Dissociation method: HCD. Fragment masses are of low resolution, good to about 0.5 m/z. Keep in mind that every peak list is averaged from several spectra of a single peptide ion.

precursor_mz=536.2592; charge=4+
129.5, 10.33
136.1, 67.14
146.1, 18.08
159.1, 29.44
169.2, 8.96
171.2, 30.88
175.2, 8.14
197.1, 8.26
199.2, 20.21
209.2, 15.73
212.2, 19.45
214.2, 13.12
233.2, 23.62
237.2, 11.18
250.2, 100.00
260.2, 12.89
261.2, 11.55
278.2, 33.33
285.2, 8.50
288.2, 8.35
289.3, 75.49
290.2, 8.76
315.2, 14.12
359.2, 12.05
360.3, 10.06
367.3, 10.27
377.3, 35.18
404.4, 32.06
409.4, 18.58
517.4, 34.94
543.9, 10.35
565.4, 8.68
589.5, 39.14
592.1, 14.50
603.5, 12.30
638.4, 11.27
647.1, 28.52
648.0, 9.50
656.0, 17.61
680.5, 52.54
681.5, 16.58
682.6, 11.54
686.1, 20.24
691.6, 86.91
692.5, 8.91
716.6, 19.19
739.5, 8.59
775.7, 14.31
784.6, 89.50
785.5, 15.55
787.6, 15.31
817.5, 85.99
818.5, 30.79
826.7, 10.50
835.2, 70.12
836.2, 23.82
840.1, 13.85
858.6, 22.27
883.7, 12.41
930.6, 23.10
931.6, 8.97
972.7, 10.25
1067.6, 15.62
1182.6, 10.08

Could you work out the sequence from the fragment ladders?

Charge 4+ and m/z 536.2592 put the neutral mass of the precursor at 2141.008 Da.

y series, reading in from the C-terminus, initial value water plus a proton (19.018):
y1 175.2: +156.2 = R
y 289.3: +114.1 = a mass that would fit N, or G + G
y 404.4: +115.1 = D
y 517.4: +113.0 = L/I
y 680.5: +163.1 = Y
y 817.5: +137.0 = H
y 930.6: +113.1 = L/I
y 1067.6: +137.0 = H
y 1182.6: +115.0 = D
Between the last y ion and the whole peptide (MH+): 959.4 = an unassigned stretch

b fragments, read from the N-terminus, starting with one proton (1.007):
b2 278.2: +277.2 = a mass that would fit N + Y
b3 377.3: +99.1 = V

Between the cleavages of b 377.3 and y 1182.6, by the precursor mass: 583.1 = an unassigned stretch

Putting the steps together: <gap 277.2>V<gap 583.1>DHLHYLD<gap 114.1>R. This is not a full sequence. L stands for leucine or isoleucine, which have the same mass.

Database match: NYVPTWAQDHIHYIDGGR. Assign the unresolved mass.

277.2: NY, 277.106 by calculation
583.1: PTWAQ, 583.275 by calculation
114.1: GG, 114.043 by calculation
Its calculated mass is 2141.008 Da, and the precursor gives 2141.008.

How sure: 99%
Peak assignments:
mz,ion
136.1,immonium Y
159.1,immonium W
175.2,y1
250.2,a2
260.2,b2-18
278.2,b2
289.3,y3
359.2,b3-18
377.3,b3
404.4,y4
409.4,y7(2+)
517.4,y5
589.5,y15(3+)
592.1,y10(2+)
647.1,y11-18(2+)
656.0,y11(2+)
680.5,y6
681.5,y6 13C
691.6,y12(2+)
784.6,y13(2+)
817.5,y7
818.5,y7 13C
835.2,y14(2+)
883.7,y15(2+)
930.6,y8
931.6,y8 13C
1067.6,y9
1182.6,y10